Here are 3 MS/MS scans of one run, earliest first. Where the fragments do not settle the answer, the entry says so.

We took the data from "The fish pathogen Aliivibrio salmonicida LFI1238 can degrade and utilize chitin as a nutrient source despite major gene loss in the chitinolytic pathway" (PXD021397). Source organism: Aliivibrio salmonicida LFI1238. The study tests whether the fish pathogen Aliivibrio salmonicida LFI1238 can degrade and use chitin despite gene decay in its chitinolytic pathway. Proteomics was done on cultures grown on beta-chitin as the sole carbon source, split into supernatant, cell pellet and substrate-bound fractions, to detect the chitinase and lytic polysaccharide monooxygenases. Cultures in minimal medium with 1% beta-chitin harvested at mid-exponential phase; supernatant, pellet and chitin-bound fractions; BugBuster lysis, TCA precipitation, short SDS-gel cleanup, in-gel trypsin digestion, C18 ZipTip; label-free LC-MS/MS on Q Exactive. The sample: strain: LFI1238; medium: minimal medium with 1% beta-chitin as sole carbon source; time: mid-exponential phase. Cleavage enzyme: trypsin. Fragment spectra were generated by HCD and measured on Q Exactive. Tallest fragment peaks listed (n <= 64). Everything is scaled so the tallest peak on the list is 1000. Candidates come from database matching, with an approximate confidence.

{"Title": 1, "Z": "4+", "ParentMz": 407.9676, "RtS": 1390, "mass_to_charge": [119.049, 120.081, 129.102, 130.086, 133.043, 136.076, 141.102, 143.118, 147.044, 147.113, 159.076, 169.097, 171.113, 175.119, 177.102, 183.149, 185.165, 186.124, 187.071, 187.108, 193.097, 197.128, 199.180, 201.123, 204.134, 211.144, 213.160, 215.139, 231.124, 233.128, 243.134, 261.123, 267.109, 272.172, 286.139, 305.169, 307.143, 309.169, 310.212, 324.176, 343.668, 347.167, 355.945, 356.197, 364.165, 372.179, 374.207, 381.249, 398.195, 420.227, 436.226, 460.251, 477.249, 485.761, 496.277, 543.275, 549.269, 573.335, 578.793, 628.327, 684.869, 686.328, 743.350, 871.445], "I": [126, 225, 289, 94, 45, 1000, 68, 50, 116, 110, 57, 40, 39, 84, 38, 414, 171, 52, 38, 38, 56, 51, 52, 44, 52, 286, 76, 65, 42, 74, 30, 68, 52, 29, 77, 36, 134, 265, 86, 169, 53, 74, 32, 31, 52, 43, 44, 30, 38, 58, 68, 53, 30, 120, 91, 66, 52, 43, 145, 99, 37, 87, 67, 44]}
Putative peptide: YPLVADVK(cam)HEIC(cam)K
Chance of being right: 40%
Next best: YPLVADVKH(cam)EIC(cam)K (prob. 35%); none of these (prob. 25%)
Localization is not certain.
Observed mass: 1627.841 Da
Matched peaks for the first candidate: 147.113 -> y1+, 307.143 -> y2+, 420.227 -> y3+, 549.269 -> y4+, 686.328 -> y5+, 343.668 -> y5++, 871.445 -> y6+, 436.226 -> y6++, 485.761 -> y7++, 324.176 -> y7+++, 543.275 -> y8++, 578.793 -> y9++, 628.327 -> y10++, 684.869 -> y11++, 261.123 -> b2+, 374.207 -> b3+, 129.102 -> y1-H2O+, 130.086 -> y1-NH3+, 477.249 -> y7-NH3++, 356.197 -> b3-H2O+, 233.128 -> a2+, 143.118 -> int. VA-CO, 159.076 -> int. AD-CO, 171.113 -> int. VA, 183.149 -> int. PL-CO, 185.165 -> int. LV-CO, 187.071 -> int. AD, 211.144 -> int. PL, 213.160 -> int. LV, 215.139 -> int. EI-CO, 243.134 -> int. EI, 267.109 -> int. HE, 286.139 -> int. VAD, 310.212 -> int. PLV, 381.249 -> int. PLVA, 496.277 -> int. PLVAD, 133.043 -> imm(C(cam)), 136.076 -> imm(Y)

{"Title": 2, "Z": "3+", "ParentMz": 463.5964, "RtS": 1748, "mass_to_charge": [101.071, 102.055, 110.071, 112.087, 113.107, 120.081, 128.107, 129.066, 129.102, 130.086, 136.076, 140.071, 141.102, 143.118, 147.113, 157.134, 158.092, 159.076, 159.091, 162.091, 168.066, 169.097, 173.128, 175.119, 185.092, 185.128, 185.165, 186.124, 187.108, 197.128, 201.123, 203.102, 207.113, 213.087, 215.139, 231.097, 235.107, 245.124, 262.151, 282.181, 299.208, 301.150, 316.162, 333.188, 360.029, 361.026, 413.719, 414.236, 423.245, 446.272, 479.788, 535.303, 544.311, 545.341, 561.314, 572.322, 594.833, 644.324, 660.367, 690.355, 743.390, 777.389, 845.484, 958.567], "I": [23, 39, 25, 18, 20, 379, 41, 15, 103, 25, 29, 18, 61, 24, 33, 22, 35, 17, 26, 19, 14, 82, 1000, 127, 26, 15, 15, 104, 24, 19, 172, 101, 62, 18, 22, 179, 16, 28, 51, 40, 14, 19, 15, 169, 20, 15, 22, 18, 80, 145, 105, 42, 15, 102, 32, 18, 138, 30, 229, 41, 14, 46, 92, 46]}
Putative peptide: SLTEIK(cam)DVLASR
Chance of being right: 90%
Precursor mass error: +0.2 ppm; Intensity explained: 68%; Species: Aliivibrio salmonicida; Observed mass: 1387.767 Da
Matched peaks: 175.119 -> y1+, 262.151 -> y2+, 333.188 -> y3+, 446.272 -> y4+, 545.341 -> y5+, 660.367 -> y6+, 845.484 -> y7+, 423.245 -> y7++, 958.567 -> y8+, 479.788 -> y8++, 544.311 -> y9++, 594.833 -> y10++, 201.123 -> b2+, 158.092 -> y1-NH3+, 245.124 -> y2-NH3+, 316.162 -> y3-NH3+, 414.236 -> y7-H2O++, 535.303 -> y9-H2O++, 413.719 -> b7-H2O++, 173.128 -> a2+, 157.134 -> int. LA-CO, 159.076 -> int. AS, 185.128 -> int. LA, 197.128 -> int. LT-H2O, 203.102 -> int. TE-CO, 213.087 -> int. TE-H2O, 215.139 -> int. LT, 231.097 -> int. TE, 299.208 -> int. IK(cam), 301.150 -> int. K(cam)D, 102.055 -> imm(E), 112.087 -> imm(R-NH3)

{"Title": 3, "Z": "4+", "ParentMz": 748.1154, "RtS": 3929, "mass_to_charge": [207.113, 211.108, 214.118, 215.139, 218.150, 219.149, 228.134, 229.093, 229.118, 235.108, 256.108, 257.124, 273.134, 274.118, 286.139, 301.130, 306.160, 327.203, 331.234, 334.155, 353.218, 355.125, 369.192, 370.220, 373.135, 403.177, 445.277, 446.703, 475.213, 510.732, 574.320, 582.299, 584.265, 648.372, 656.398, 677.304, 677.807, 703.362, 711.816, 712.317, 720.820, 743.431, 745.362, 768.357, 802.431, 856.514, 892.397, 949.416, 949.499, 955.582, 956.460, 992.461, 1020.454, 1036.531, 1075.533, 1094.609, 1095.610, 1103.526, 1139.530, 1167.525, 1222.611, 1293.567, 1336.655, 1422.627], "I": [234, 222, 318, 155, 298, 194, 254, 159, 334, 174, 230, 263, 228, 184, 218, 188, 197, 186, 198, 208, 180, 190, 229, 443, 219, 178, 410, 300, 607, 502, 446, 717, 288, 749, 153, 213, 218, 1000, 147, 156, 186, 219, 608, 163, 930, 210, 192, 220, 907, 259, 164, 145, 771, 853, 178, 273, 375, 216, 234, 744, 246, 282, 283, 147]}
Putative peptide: NVRPDYM(ox)GAFWSLVNWSFVEENLAK isolated at M+1
Chance of being right: 99%
Intensity explained: 79%; Species: Aliivibrio salmonicida; Observed mass: 2988.432 Da (M+1 peak)
Matched peaks: 218.150 -> y2+, 331.234 -> y3+, 445.277 -> y4+, 574.320 -> y5+, 703.362 -> y6+, 802.431 -> y7+, 949.499 -> y8+, 1036.531 -> y9+, 1222.611 -> y10+, 1336.655 -> y11+, 214.118 -> b2+, 370.220 -> b3+, 582.299 -> b5+, 745.362 -> b6+, 892.397 -> b7+, 446.703 -> b7++, 949.416 -> b8+, 475.213 -> b8++, 1020.454 -> b9+, 510.732 -> b9++, 1167.525 -> b10+, 584.265 -> b10++, 677.304 -> b11++, 720.820 -> b12++, 956.460 -> b9-CH4SO+, 1103.526 -> b10-CH4SO+, 1422.627 -> b12-H2O+, 711.816 -> b12-H2O++, 768.357 -> b13-H2O++, 992.461 -> a9+, 1139.530 -> a10+, 207.113 -> int. SF-CO, 211.108 -> int. VE-H2O, 228.134 -> int. NL, 229.118 -> int. VE, 235.108 -> int. SF, 256.108 -> int. WS-H2O, 273.134 -> int. NW-CO, 274.118 -> int. WS, 301.130 -> int. NW, 306.160 -> int. FW-CO, 327.203 -> int. LVN, 334.155 -> int. FW, 355.125 -> int. EEN-H2O, 373.135 -> int. EEN, 677.807 -> b11++ 13C, 712.317 -> b12-H2O++ 13C